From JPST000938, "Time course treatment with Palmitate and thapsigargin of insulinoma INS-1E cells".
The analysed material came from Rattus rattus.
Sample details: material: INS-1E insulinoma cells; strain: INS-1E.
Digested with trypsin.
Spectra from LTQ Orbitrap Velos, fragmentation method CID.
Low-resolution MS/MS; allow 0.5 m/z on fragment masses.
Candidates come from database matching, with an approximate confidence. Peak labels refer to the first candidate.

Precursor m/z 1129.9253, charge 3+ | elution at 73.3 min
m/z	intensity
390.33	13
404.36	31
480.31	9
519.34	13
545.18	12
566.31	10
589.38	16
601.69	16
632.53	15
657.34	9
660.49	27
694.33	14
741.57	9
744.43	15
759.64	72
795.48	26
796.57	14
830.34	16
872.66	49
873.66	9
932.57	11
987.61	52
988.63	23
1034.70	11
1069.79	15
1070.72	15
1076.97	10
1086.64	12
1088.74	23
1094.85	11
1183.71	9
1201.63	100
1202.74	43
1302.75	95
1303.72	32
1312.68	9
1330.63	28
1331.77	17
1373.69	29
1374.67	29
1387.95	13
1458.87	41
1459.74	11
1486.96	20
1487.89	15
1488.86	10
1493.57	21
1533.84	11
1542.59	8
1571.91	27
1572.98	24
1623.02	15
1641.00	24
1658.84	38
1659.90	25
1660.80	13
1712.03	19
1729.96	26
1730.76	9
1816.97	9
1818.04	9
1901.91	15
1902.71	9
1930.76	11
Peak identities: y4 at 390.33; b1 at 404.36; y5 at 519.34; b3 at 589.38; y6 or a4 at 632.53; b4 at 660.49; b5-H2O at 741.57; b5 at 759.64; y7 at 795.48; y7 iso1 at 796.57; y16^2 or b14^2 at 830.34; b6 at 872.66; b6 iso1 at 873.66; y8 at 932.57; b7 at 987.61; b7 iso1 at 988.63; b19-H2O^2 at 1034.70; b8-H2O at 1070.72; b8 at 1088.74; b9-H2O or y11-H2O at 1183.71; y11 at 1201.63; y11 iso1 at 1202.74; y12 at 1302.75; y12 iso1 at 1303.72; y13 at 1373.69; y13 iso1 at 1374.67; b11 at 1387.95; b12 at 1458.87; b12 iso1 at 1459.74; y14 at 1486.96; y14 iso1 at 1487.89; b13 at 1571.91; b13 iso1 at 1572.98; b14-H2O at 1641.00; y16 at 1658.84; y16 iso1 at 1659.90; b15-H2O at 1712.03; y17 or b15 at 1729.96; y18 at 1816.97; y18 iso1 at 1818.04
Putative IDs:
- [iTRAQ8plex]-VGQAVLDTLEGALSAGDLATAPTHYLEAGSR, very high
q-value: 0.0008; Protein: Tubulin polyglutamylase complex subunit 1 (Tpgs1, D4A463); Location: 229-259; Measured neutral mass: 3386.754 Da; Residues whose order the peaks leave open: G2-Q3, L9-G11, S14-A15, G16-D17, A21-T23, Y25-L26, A28-R31